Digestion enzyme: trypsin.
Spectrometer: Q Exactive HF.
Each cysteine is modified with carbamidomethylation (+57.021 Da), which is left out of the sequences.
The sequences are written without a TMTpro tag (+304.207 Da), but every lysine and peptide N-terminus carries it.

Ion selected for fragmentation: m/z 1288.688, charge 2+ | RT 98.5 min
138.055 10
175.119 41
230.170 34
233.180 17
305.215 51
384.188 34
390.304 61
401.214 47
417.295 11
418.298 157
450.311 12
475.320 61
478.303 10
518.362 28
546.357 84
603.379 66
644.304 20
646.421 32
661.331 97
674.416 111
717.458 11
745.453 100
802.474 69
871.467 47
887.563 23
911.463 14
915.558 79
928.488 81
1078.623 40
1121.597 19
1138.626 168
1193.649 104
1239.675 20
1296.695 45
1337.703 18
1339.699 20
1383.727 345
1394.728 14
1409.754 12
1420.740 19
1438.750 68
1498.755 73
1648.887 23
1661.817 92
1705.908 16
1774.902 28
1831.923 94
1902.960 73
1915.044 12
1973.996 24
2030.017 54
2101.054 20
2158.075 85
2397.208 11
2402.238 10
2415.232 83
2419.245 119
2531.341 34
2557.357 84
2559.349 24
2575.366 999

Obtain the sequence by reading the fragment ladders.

The 2+ precursor ion, m/z 1288.688, has neutral mass 2575.361 Da.

y series | from C-terminus | start H2O + H+ (19.018):
y1 175.119: +156.101 = R
y3 401.214: +226.095 = perhaps E + P (order unknown)
y5 661.331: +260.117 = perhaps L/I + M(+15.99), or P + Y (order unknown)
y7 871.467: +210.136 = perhaps L/I + P (order unknown)
y8 928.488: +57.021 = G
y10 1138.626: +210.138 = perhaps L/I + P (order unknown)
y11 1239.675: +101.049 = T
y12 1296.695: +57.020 = G
y13 1383.727: +87.032 = S
y14 1498.755: +115.028 = D
y15 1661.817: +163.062 = Y
y16 1774.902: +113.085 = L/I
y17 1831.923: +57.021 = G
y18 1902.960: +71.037 = A
y19 1973.996: +71.036 = A
Difference between MH+ and the last y ion: 602.37 = an unread stretch

b ladder (N-terminus first), start = proton (1.007):
b1 418.298: +417.291 = L/I with the terminal +304.21
b2 475.320: +57.022 = G
b3 546.357: +71.037 = A
b4 603.379: +57.022 = G
b5 674.416: +71.037 = A
b6 745.453: +71.037 = A
b7 802.474: +57.021 = G
b8 915.558: +113.084 = L/I
b9 1078.623: +163.065 = Y
b10 1193.649: +115.026 = D
b12 1337.703: +144.054 = perhaps G + S (order unknown)
b13 1438.750: +101.047 = T
b15 1648.887: +210.137 = perhaps L/I + P (order unknown)
b16 1705.908: +57.021 = G
b 2402.238: +696.330 = an unread stretch
Mass difference, last b ion to MH+ minus H2O: 156.12 = R

These singly charged ions give only part of the sequence: LGAGAAGLYDSGT[210.137 Da]G[210.136 Da][260.117 Da][226.095 Da]R. L = Leu or Ile.

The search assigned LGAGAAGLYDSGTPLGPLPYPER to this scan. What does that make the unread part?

PL weighs 210.137, for the gap of 210.137.
PL weighs 210.137, for the gap of 210.136.
PY weighs 260.116, for the gap of 260.117.
PE weighs 226.095, for the gap of 226.095.
Its calculated mass is 2575.361 Da, and the precursor gives 2575.361.

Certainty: near certain
What each peak is: 1383.727 = y13, 1138.626 = y10, 418.298 = b1, 674.416 = b5, 1193.649 = b10, 745.453 = b6, 661.331 = y5, 1831.923 = y17, 1661.817 = y15, 546.357 = b3, 928.488 = y8, 915.558 = b8, 1902.960 = y18, 1498.755 = y14, 802.474 = b7, 1438.750 = b13, 603.379 = b4, 475.320 = b2, 390.304 = a1, 305.215 = tag ion, 871.467 = y7, 401.214 = y3, 1296.695 = y12, 175.119 = y1, 1078.623 = b9, 384.188 = y3-17, 646.421 = a5, 1774.902 = y16, 518.362 = a3, 1973.996 = y19, 887.563 = a8, 1648.887 = b15, 1239.675 = y11, 644.304 = y5-17, 1420.740 = b13-18, 1121.597 = y10-17, 1337.703 = b12, 1705.908 = b16, 911.463 = y8-17, 717.458 = a6, 478.303 = int(PLGPL), 2402.238 = b22